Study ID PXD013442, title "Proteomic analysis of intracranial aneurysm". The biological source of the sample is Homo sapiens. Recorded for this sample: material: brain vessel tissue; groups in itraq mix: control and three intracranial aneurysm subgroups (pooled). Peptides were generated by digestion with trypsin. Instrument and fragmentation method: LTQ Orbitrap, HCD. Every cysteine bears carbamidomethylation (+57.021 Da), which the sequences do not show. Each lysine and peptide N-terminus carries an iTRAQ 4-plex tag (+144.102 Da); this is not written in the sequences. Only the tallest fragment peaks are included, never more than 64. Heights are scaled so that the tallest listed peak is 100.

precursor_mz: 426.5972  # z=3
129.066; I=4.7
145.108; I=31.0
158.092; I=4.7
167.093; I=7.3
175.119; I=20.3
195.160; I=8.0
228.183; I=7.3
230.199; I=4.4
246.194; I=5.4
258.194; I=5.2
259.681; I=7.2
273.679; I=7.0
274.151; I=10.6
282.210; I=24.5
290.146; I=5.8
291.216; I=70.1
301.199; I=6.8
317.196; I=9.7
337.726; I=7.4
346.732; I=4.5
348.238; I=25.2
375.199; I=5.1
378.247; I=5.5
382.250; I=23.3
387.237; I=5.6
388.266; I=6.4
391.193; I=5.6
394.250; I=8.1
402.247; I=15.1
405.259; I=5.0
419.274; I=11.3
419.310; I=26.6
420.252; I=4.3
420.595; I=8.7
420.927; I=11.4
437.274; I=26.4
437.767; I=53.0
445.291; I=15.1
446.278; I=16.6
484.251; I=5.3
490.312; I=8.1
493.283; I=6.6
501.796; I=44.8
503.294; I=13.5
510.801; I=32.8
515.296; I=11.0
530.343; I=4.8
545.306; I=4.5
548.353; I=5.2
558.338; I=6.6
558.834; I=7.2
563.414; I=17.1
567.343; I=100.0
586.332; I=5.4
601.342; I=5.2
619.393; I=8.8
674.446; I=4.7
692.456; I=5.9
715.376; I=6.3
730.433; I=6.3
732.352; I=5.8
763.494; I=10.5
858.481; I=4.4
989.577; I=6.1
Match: LEQAEKK (98%)
Elemental formula: C48[13C]9H100N13[15N]3O16 | Calculated mass: 1276.7716 Da | Precursor mass error: -1.4 ppm | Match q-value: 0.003 | Precursor neutral mass: 1276.770 Da | Order not shown by the fragments: none
Peaks accounted for:
tag ion: 145.11
a1: 230.20
b1: 258.19
y2++: 282.21
y1: 291.22
y3-H2O++: 337.73
y3++: 346.73
y4++: 382.25
b2: 387.24
int(EK): 402.25
precursor-H2O+++: 420.60
precursor-NH3+++: 420.93
y5-H2O++: 437.27
y5-NH3++: 437.77
y5++: 446.28
y6-H2O++: 501.80
y6++: 510.80
b3: 515.30
a4: 558.34
y2: 563.41
b4: 586.33
int(QAEK): 601.34
y3-H2O: 674.45
y3: 692.46
b5: 715.38
y4: 763.49